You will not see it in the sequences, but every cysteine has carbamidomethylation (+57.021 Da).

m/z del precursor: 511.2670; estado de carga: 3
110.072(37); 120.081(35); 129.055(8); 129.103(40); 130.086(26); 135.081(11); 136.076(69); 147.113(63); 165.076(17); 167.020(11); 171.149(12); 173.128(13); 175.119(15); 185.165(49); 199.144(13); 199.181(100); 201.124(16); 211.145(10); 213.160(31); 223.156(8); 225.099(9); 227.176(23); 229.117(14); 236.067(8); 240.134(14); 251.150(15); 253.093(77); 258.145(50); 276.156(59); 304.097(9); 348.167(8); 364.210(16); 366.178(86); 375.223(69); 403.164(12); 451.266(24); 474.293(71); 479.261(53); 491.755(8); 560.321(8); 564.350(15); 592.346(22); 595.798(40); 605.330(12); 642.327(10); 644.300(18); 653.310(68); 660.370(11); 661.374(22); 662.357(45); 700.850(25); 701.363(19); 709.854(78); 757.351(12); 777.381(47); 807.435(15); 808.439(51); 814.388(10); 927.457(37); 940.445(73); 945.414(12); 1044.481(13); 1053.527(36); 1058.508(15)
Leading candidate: LLDHIYDGMVVEK
Posterior probability: 99%
Modified residues: none; Formula: C69H110N16O21S; Error: +2.6 ppm; Explained intensity: 77%; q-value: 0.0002; Protein: Dolichyl-diphosphooligosaccharide--protein glycosyltransferase subunit 1 (WBGene00098471, A0A2A6CAG0); Position in protein: 345-357; Residues whose order the peaks leave open: none
Peak annotations: imm(H) 110.072 | y1-H2O 129.103 | y1-NH3 130.086 | imm(Y) 136.076 | y1 147.113 | internal VV-CO 171.149 | internal VV 199.144 | a2 199.181 | internal LD-CO 201.124 | internal HI-CO 223.156 | internal DH-CO 225.099 | b2 227.176 | internal LD 229.117 | b4 2+ 240.134 | internal HI 251.150 | internal DH 253.093 | y2-H2O 258.145 | y2 276.156 | internal DGM 304.097 | internal LDH 366.178 | y3 375.223 | internal DGMV 403.164 | a4 451.266 | y4 474.293 | b4 479.261 | a5 564.350 | b5 592.346 | y10 2+ 595.798 | y5 605.330 | y11-H2O 2+ 644.300 | y11 2+ 653.310 | y6 662.357 | y12-H2O 2+ 700.850 | y12 2+ 709.854 | y7 777.381 | b8 927.457 | y8 940.445 | y9 1053.527

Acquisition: Species in the dataset: Caenorhabditis briggsae and Pristionchus pacificus. Gravid adult lysate immunoprecipitation; short SDS-PAGE run, in-gel trypsin digestion, StageTip desalting; nano-LC C18 94 min gradient on Q Exactive Plus, top 10 data-dependent acquisition, label-free quantification with MaxQuant. Sample details: material: whole animals (gravid adults); genotype: wild type; treatment: IgG control (rabbit IgG); time: adult; extract: immunoprecipitation. The digestion used trypsin. The instrument was Q Exactive Plus, and the fragmentation method was HCD.